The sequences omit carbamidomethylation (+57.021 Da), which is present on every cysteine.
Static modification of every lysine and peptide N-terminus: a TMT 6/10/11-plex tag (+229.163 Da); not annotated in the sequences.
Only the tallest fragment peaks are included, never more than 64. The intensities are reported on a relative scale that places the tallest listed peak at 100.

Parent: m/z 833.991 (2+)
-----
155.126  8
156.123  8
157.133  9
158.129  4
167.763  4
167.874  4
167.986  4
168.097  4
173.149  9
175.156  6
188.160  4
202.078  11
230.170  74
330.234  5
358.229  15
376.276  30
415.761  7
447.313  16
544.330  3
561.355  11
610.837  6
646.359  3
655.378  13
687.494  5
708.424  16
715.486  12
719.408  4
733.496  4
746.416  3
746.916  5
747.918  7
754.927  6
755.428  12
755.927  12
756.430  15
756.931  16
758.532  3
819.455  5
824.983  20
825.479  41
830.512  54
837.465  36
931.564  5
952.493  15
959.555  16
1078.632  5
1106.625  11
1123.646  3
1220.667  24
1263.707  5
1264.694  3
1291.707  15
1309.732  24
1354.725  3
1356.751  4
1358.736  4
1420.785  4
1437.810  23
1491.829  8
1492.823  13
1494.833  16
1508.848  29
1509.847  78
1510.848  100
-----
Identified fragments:
376.276	y1
447.313	y2
561.355	y3
708.424	y4
837.465	y5
952.493	y6
655.378	y7^2
358.229	b1
715.486	b2
830.512	b3
959.555	b4
1106.625	b5
1220.667	b6
610.837	b6^2
1291.707	b7
646.359	b7^2
544.330	y3-17
819.455	y5-18
330.234	a1
687.494	a2
931.564	a4
1078.632	a5
1263.707	a7
824.983	prec-18^2
825.479	prec-17^2
230.170	intact tag
Rank 1: QKDEFNAK
Confidence: 0.99
Formula: C66[13C]12H126N15[15N]3O21; Intensity explained: 49%; Backbone bonds with an ion: 7 of 7; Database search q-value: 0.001; Residues the ladder does not order: none

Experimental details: The sample under study is from Chryseobacterium sp. P567. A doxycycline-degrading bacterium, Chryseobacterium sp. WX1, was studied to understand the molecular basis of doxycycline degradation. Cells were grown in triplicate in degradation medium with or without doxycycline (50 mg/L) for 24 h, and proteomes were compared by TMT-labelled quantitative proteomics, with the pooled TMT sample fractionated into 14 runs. Sample conditions: strain: WX1; material: cells; time: 24 h; medium: doxycycline degradation medium. Proteins were subjected to digestion with trypsin. Spectra were recorded on Orbitrap Exploris 480 using HCD fragmentation.